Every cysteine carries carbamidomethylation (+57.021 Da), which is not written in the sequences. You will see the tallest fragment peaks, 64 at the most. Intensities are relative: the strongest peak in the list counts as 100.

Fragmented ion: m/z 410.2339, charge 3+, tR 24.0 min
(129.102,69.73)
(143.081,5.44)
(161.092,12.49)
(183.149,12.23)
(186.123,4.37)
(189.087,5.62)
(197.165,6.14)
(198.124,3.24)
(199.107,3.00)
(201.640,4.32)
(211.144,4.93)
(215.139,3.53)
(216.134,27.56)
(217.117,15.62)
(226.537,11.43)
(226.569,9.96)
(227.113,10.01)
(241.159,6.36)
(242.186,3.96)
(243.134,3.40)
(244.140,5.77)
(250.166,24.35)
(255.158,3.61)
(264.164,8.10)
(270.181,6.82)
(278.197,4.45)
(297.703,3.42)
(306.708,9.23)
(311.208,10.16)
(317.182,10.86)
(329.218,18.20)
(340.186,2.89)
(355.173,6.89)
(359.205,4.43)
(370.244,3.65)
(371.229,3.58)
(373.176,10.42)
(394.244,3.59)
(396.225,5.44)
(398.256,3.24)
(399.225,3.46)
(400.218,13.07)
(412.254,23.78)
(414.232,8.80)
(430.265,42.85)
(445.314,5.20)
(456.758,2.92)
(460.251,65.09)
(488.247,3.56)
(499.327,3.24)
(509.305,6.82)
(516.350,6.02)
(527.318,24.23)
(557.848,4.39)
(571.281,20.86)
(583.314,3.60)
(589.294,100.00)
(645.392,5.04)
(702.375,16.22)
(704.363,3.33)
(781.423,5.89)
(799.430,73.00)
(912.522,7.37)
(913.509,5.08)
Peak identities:
- a2, 161.092
- internal IP-CO, 183.149
- b2, 189.087
- internal SK-H2O, 198.124
- y2-H2O, 199.107
- internal IP, 211.144
- internal LE-CO, 215.139
- internal SK, 216.134
- y2, 217.117
- internal KI, 242.186
- internal LE, 243.134
- internal SR, 244.140
- b5-H2O++, 255.158
- b5++, 264.164
- internal SKI-H2O, 311.208
- b3, 317.182
- internal SKI, 329.218
- internal PLE, 340.186
- y7++, 400.218
- b4-H2O, 412.254
- b4, 430.265
- y8++, 456.758
- y4, 460.251
- a5, 499.327
- b5-H2O, 509.305
- b5, 527.318
- y5-H2O, 571.281
- y5, 589.294
- y6, 702.375
- y7-H2O, 781.423
- y7, 799.430
- y8, 912.522
First choice: TSKIPLESRPT
Confidence: confident, 99%
Mass error: -2.0 ppm
Explained intensity: 68%
Bonds covered: 7 of 10
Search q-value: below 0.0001
Measured neutral mass: 1227.680 Da

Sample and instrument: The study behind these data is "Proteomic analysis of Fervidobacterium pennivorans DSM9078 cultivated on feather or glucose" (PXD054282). The sample was prepared from Fervidobacterium pennivorans DSM 9078. Cleaved with trypsin. Source instrument: Orbitrap Exploris 480.